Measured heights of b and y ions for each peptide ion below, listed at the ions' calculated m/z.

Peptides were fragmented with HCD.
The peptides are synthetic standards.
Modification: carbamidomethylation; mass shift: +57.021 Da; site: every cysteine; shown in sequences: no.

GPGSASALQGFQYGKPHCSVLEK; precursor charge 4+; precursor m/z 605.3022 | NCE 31
147.113   16 <y1>
155.081   31 <b2>
212.103   19 <b3>
276.155   7 <y2>
299.135   18 <b4>
368.189   2 <y6 2+>
370.172   8 <b5>
389.239   9 <y3>
436.718   1 <y7 2+>
439.892   3 <y11 3+>
457.204   5 <b6>
482.578   5 <y12 3+>
485.245   15 <y8 2+>
488.308   1 <y4>
528.241   38 <b7>
531.601   9 <y13 3+>
549.292   5 <y9 2+>
550.608   11 <y14 3+>
575.340   4 <y5>
577.803   32 <y10 2+>
593.294   11 <y15 3+>
630.989   9 <y16 3+>
641.325   20 <b8>
654.668   5 <y17 3+>
659.335   80 <y11 2+>
683.679   14 <y18 3+>
707.358   12 <y19 3+>
723.364   42 <y12 2+>
725.360   4 <b15 2+>
735.371   10 <y6>
736.369   7 <y20 3+>
755.376   14 <y21 3+>
769.384   9 <b9>
796.898   27 <y13 2+>
825.409   100 <y14 2+>
826.405   66 <b10>
872.429   8 <y7>
889.438   32 <y15 2+>
945.980   14 <y16 2+>
969.482   32 <y8>
973.474   5 <b11>
981.499   7 <y17 2+>
1025.015   5 <y18 2+>
1154.599   8 <y10>
1317.662   4 <y11>

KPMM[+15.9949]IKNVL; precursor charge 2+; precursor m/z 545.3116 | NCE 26
132.102   8 <y1>
226.155   7 <b2>
231.170   14 <y2>
345.213   4 <y3>
357.195   4 <b3>
373.209   3 <b6 2+>
430.230   24 <b7 2+>
473.308   5 <y4>
479.764   100 <b8 2+>
481.264   22 <y8 2+>
504.231   3 <b4>
586.392   3 <y5>
617.315   14 <b5>
733.428   3 <y6>
745.410   30 <b6>
859.453   10 <b7>
864.468   7 <y7>
958.521   4 <b8>
961.521   19 <y8>

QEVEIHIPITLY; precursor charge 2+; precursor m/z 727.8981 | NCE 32
182.081   61 <y1>
258.108   29 <b2>
295.165   66 <y2>
357.177   11 <b3>
368.685   7 <b6 2+>
396.213   12 <y3>
425.227   5 <b7 2+>
473.753   5 <b8 2+>
486.219   11 <b4>
530.295   7 <b9 2+>
549.813   6 <y9 2+>
580.819   7 <b10 2+>
599.304   9 <b5>
606.350   50 <y5>
736.362   64 <b6>
849.446   100 <b7>
856.493   6 <y7>
946.499   6 <b8>
969.577   4 <y8>
1059.583   14 <b9>
1098.619   6 <y9>
1160.631   12 <b10>
1197.688   12 <y10>

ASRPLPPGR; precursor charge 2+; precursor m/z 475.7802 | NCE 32
159.076   9 <b2>
175.119   59 <y1>
311.687   10 <b6 2+>
315.178   45 <b3>
426.246   38 <y4>
525.314   32 <b5>
636.383   100 <y6>
776.441   28 <b8>